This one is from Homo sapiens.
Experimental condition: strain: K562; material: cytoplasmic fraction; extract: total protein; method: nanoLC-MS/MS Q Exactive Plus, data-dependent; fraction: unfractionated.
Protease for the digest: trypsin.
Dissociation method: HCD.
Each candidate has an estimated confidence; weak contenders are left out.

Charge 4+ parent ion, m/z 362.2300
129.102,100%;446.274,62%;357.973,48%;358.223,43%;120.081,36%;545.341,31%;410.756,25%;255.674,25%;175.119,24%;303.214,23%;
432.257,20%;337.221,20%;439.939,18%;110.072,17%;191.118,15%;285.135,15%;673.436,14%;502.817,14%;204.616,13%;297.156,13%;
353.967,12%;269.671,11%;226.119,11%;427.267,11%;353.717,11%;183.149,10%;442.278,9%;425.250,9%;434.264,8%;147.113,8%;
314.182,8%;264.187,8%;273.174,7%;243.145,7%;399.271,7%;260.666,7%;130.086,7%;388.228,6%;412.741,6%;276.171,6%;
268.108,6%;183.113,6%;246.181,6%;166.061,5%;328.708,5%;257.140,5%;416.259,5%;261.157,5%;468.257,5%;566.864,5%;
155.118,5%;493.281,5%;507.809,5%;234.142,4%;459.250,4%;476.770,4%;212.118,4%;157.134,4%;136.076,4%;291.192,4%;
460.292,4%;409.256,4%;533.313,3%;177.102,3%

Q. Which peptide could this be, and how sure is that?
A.
#1 KANKLAFKLEKR 99%

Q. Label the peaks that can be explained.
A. 175.12 y_1 +R | 303.21 y_2 +K | 432.26 y_3 +E | 545.34 y_4 +L | 273.17 y_4 2+ | 673.44 y_5 +K | 337.22 y_5 2+ | 410.76 y_6 2+ +F | 446.27 y_7 2+ +A | 502.82 y_8 2+ +L | 566.86 y_9 2+ +K | 416.26 y_10 3+ +N | 439.94 y_11 3+ +A | 314.18 b_3 +KAN | 442.28 b_4 +K | 328.71 y_5-NH3 2+ | 183.11 b_2-NH3 | 297.16 b_3-NH3 | 425.25 b_4-NH3 | 269.67 b_5-NH3 2+ | 357.97 p-NH3 4+ | 243.15 internal NK | 276.17 internal FK | 427.27 internal ANKL | 460.29 internal KLAF | 120.08 immonium F | 358.22 p-NH3 4+ M+1